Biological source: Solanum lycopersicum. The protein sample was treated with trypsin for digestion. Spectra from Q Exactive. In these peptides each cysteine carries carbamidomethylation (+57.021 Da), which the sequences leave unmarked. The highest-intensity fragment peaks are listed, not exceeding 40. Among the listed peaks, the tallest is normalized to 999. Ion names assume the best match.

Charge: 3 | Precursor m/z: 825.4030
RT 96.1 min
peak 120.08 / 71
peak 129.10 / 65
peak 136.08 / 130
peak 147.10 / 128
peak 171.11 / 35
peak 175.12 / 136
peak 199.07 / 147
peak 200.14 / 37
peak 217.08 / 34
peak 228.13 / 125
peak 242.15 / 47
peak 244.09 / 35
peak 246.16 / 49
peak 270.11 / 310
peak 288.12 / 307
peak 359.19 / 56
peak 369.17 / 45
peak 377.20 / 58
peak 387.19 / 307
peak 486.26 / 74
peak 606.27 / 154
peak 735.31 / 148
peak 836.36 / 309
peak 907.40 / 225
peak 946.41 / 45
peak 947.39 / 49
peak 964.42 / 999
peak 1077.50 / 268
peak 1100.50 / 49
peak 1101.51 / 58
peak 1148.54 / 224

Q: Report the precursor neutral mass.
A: 2473.187 Da, i.e. (m/z − 1.00728) × 3.

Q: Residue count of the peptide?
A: 23 amino acid residues.

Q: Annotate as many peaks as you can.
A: 171.11 [int(AV)]; 175.12 [y1]; 199.07 [b2-H2O]; 200.14 [int(VQ-CO)]; 217.08 [b2]; 228.13 [int(VQ)]; 242.15 [int(AIG)]; 246.16 [y2]; 270.11 [b3-H2O]; 288.12 [b3]; 359.19 [a4]; 369.17 [b4-H2O]; 377.20 [y3]; 387.19 [b4]; 486.26 [b5]; 606.27 [y5]; 735.31 [y6]; 836.36 [y7]; 907.40 [y8]; 946.41 [y9-H2O]; 947.39 [y9-NH3]; 964.42 [y9]; 1077.50 [y10]; 1100.50 [b10]; 1101.51 [b10 isotope]; 1148.54 [y11]

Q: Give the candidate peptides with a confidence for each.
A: DTAVVQWQGDLLAIGATENDMAR (firm, 99%)

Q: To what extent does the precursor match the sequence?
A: Calc. m/z 825.4042, error -1.4 ppm.

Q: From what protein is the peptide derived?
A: Leucine aminopeptidase A1, chloroplastic (LAPA1, Q10712), residues 78 to 100 (not unique: other genes encoding it, 3).

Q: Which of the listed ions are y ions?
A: y1, y2, y3, y5, y6, y7, y8, y9, y10 and y11.